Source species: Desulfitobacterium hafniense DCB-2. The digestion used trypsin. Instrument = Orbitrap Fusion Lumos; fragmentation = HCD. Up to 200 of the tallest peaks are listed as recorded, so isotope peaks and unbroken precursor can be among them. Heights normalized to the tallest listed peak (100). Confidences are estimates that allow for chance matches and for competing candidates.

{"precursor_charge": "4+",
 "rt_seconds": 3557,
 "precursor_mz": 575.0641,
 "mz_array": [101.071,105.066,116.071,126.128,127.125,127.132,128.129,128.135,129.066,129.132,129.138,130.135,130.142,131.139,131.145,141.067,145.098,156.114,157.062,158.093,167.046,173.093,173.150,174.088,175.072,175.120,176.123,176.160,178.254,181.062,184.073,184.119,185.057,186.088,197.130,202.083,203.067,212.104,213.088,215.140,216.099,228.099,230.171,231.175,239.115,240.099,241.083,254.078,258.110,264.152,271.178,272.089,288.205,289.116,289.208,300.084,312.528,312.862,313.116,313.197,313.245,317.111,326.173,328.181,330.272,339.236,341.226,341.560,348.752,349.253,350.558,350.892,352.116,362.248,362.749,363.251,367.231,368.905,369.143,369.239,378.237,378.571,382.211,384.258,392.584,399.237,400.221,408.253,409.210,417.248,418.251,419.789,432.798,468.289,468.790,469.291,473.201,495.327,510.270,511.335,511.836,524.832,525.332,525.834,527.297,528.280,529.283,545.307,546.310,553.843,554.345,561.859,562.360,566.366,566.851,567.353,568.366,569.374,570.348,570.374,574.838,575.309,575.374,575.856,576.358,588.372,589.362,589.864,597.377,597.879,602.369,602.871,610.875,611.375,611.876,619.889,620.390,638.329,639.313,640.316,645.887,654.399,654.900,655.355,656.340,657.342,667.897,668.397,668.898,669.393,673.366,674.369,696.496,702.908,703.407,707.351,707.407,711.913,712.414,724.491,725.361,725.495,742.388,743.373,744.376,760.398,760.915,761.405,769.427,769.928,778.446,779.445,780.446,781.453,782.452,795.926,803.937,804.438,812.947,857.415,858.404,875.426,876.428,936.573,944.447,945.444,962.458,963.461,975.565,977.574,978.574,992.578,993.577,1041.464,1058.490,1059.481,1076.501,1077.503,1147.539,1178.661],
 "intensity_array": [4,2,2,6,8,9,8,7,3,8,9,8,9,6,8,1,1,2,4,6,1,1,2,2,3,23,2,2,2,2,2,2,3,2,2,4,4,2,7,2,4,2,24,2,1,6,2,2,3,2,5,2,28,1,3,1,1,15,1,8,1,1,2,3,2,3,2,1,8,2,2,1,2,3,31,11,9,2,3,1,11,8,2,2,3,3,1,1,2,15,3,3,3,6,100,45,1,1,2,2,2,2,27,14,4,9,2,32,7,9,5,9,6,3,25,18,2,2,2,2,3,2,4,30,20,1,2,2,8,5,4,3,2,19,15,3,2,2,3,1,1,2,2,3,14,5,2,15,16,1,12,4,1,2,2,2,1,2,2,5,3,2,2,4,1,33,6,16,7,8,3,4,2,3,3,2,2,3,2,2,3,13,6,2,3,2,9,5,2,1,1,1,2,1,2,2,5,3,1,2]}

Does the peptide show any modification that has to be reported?
Yes - a TMT 6/10/11-plex tag on the N-terminus and a TMT 6/10/11-plex tag on K2.

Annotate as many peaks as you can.
mz,ion
101.071,Imm-Q
126.128,reporter
127.125,reporter
127.132,reporter
128.129,reporter
128.135,reporter
129.132,reporter
129.138,reporter
130.135,reporter
130.142,reporter
131.139,reporter
131.145,reporter
145.098,internal TA-28
158.093,y1-17
173.093,internal TA
174.088,internal NS-28
175.072,internal SD-28
175.120,y1
176.123,y1 13C
184.073,internal NS-18
184.119,b1(2+)
185.057,internal SD-18
186.088,internal AN
197.130,internal LT-18
202.083,internal NS
203.067,internal SD
213.088,internal PD
215.140,internal LT
216.099,internal SQ
230.171,intact tag
231.175,intact tag 13C
240.099,internal QE-18
258.110,internal QE
264.152,y4-18(2+)
271.178,y2-17
288.205,y2
289.208,y2 13C
312.862,b4(3+)
313.197,b4(3+) 13C
317.111,internal NSD
326.173,internal PDL
328.181,y5-18(2+)
339.236,a1
350.558,b5(3+)
350.892,b5(3+) 13C
362.749,b2(2+)
363.251,b2(2+) 13C
367.231,b1
399.237,y3-18
400.221,y3-17
417.248,y3
418.251,y3 13C
468.790,b4(2+)
469.291,b4(2+) 13C
473.201,internal SQQE
525.332,b5(2+)
525.834,b5(2+) 13C
527.297,y4-18
528.280,y4-17
529.283,y4-17 13C
545.307,y4
546.310,y4 13C
566.851,b6-18(2+)
567.353,b6-18(2+) 13C
570.348,internal K[+229.1629]PD
602.369,b7-18(2+)
602.871,b7-18(2+) 13C
611.375,b7(2+)
611.876,b7(2+) 13C
655.355,y5-18
656.340,y5-17
657.342,y5-17 13C
668.397,b8(2+)
668.898,b8(2+) 13C
673.366,y5
674.369,y5 13C
696.496,a2
702.908,b9-18(2+)
703.407,b9-18(2+) 13C
711.913,b9(2+)
712.414,b9(2+) 13C
724.491,b2
725.495,b2 13C
742.388,y6-18
743.373,y6-17
744.376,y6-17 13C
760.398,y6
760.915,b10-17(2+)
761.405,y6 13C
769.427,b10(2+)
769.928,b10(2+) 13C
803.937,b11-18(2+)
804.438,b11-18(2+) 13C
812.947,b11(2+)
857.415,y7-18
858.404,y7-17
875.426,y7
876.428,y7 13C
936.573,b4
944.447,y8-18
945.444,y8-18 13C
962.458,y8
963.461,y8 13C
1058.490,y9-18
1059.481,y9-17
1076.501,y9
1077.503,y9 13C
1147.539,y10

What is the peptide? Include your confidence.
[+229.1629]-HK[+229.1629]PDLTANSDSQQELR
Probability correct: 99%